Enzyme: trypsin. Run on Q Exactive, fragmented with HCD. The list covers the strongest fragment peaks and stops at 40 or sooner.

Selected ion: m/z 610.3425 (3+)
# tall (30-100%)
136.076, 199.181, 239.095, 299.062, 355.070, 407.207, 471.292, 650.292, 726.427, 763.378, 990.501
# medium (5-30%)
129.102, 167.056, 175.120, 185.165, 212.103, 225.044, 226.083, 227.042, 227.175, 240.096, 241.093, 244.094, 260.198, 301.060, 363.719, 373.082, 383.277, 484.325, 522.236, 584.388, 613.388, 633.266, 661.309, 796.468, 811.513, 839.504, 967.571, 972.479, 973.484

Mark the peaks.
175.12 [y1]; 199.18 [internal-IL-CO]; 227.18 [internal-IL]; 244.09 [internal-QD]; 363.72 [b6++]; 383.28 [b3]; 407.21 [y3]; 484.33 [b4]; 522.24 [y4]; 633.27 [y5-NH3]; 650.29 [y5]; 726.43 [b6]; 763.38 [y6]; 811.51 [a7]; 839.50 [b7]; 967.57 [b8]; 973.48 [y8-NH3]; 990.50 [y8]

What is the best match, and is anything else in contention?
RILTQNIQVIQDTMR (0.99)

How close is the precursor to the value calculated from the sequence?
Referenced to the computed m/z of 610.3402, the error is +3.7 ppm.

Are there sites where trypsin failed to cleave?
1: after R1.